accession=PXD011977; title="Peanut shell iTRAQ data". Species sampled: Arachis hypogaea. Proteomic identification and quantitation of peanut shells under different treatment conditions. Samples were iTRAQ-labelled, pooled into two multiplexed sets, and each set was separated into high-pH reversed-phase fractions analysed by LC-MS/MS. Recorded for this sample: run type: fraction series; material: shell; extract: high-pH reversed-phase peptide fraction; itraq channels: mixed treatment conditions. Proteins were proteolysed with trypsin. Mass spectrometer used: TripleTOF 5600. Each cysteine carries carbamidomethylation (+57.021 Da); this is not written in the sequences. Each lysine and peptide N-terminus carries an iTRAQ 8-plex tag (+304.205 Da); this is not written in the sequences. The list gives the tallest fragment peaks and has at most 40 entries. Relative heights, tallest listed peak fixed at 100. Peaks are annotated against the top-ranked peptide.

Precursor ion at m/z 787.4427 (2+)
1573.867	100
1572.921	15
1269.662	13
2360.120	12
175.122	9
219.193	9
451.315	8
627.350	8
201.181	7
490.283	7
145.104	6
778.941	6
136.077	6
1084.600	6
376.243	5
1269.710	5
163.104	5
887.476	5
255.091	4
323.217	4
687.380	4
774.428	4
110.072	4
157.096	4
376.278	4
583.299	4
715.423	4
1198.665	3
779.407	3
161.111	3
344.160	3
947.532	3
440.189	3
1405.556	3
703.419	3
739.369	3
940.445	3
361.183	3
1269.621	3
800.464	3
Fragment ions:
110.072	imm H
175.122	y(1)
344.160	y(3)-NH3
361.183	y(3)
376.243	b(1)
490.283	b(2)
627.350	b(3)
687.380	y(6)
774.428	b(4)
778.941	parent-NH3++
800.464	y(7)
947.532	y(8)
1084.600	y(9)
1573.867	parent
Sequence: ANHFLVQVADR [high, 99%]
PTMs: only the fixed ones
Elemental formula: C63[13C]7H112N21[15N]O19
Monoisotopic mass: 1572.8679 Da
Precursor mass error: +1.9 ppm
Cleavages seen: 7 of 10
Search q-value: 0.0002
Precursor neutral mass: 1572.871 Da
Residues the ladder does not order: V6-V8, A9-D10